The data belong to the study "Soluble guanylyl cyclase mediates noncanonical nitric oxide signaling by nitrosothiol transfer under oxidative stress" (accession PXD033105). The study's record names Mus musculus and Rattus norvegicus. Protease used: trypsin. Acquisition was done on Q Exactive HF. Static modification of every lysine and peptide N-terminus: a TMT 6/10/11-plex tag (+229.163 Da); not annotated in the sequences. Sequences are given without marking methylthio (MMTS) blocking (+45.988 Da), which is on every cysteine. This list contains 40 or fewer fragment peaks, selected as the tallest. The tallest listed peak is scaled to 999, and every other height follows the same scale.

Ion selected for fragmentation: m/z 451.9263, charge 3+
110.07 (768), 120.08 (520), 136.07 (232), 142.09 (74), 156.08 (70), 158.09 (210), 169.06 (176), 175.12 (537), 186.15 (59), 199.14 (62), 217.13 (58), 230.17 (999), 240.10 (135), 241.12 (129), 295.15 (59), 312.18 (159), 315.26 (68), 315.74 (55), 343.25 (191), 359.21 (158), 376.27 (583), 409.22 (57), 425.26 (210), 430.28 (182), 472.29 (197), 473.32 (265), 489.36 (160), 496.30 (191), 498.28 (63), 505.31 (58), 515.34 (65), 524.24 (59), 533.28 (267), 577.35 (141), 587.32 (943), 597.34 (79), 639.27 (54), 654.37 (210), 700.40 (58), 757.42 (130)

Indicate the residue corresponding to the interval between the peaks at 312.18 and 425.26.
Here the gap is 113.08, a match for leucine or isoleucine (L/I) with its residue mass of 113.08.

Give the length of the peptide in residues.
10 residues long.

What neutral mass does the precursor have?
Neutral mass = 3 × (m/z − 1.00728) = 1352.757 Da.

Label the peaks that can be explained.
175.12 y1 +R, 312.18 y2 +H, 425.26 y3 +L, 496.30 y4 +A, 597.34 y5 +T, 654.37 y6 +G, 343.25 b1 +L, 472.29 b2 +E, 587.32 b3 +D, 700.40 b4 +L, 757.42 b5 +G, 158.09 y1-NH3, 295.15 y2-NH3, 315.26 a1, 110.07 H immonium, 230.17 cleaved tag

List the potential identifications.
LEDLGTALHR (confident, 99%)

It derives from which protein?
Inactive ADP-ribosyltransferase ARH2 (Adprhl1, Q5XIB3, Rattus norvegicus), residues 338 to 347 (not unique: other genes encoding it, 1).